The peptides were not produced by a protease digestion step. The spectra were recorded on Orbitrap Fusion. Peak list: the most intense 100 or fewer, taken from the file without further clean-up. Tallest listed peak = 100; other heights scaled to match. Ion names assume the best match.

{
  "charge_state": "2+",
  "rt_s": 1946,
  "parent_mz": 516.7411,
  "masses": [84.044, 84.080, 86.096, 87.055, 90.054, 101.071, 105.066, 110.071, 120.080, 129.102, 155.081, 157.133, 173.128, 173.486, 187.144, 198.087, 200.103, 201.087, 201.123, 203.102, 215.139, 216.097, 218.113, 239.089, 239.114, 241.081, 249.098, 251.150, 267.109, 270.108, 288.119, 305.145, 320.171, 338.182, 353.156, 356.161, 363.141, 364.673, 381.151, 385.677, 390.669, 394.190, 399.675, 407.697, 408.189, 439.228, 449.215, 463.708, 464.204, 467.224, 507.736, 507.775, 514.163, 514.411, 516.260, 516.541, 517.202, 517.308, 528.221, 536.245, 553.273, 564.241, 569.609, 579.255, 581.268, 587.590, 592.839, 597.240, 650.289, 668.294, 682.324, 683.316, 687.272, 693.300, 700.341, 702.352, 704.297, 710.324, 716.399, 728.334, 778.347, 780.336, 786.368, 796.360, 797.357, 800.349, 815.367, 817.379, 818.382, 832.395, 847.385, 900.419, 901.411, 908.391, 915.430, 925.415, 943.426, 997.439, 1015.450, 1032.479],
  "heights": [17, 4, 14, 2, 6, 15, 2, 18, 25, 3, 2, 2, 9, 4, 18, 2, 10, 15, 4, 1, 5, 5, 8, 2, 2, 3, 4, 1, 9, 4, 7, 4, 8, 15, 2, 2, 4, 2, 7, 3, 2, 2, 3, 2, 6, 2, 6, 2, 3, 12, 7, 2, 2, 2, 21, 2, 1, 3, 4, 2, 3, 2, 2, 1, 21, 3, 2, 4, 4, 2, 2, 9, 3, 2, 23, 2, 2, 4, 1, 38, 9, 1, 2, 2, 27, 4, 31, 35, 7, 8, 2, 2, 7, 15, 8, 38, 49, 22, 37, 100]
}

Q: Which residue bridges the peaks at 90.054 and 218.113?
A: Observed difference: 128.059. Matching residue: glutamine (Q). Residue mass: 128.059.

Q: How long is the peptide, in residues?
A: 9 residues.

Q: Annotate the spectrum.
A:
ion	m/z
y1	90.054
y2	218.113
y3	305.145
b2	201.123
b3	338.182
b4	467.224
b5	581.268
b6	728.334
b6++	364.673
b7	815.367
b7++	408.189
b8	943.426
y2-H2O	200.103
y2-NH3	201.087
y3-NH3	288.119
b3-H2O	320.171
b4-H2O	449.215
b5-NH3	564.241
b6-H2O	710.324
b6-NH3++	356.161
b7-H2O	797.357
b7-NH3++	399.675
b8-H2O	925.415
b8-NH3++	463.708
a2	173.128
a4	439.228
a5	553.273
a6	700.341
a8	915.430
parent-H2O++	507.736
parent	1032.479
int SQ-H2O	198.087
int SQ	216.097
int HE-CO	239.114
int HE-H2O	249.098
int IH	251.150
int HE	267.109
int HEN-H2O	363.141
int HEN	381.151
int HENF	528.221
immonium E-H2O	84.044
immonium L/I	86.096
immonium N	87.055
immonium Q	101.071
immonium H	110.071
immonium F	120.080

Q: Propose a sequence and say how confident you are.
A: SIHENFSQA
Posterior probability: 99%
Other contenders: none

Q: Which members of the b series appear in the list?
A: b2, b3, b4, b5, b6, b7 and b8.

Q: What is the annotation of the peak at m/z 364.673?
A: The peak at m/z 364.673 comes from b6++, that is, the first 6 residues (SIHENF), charge 2+.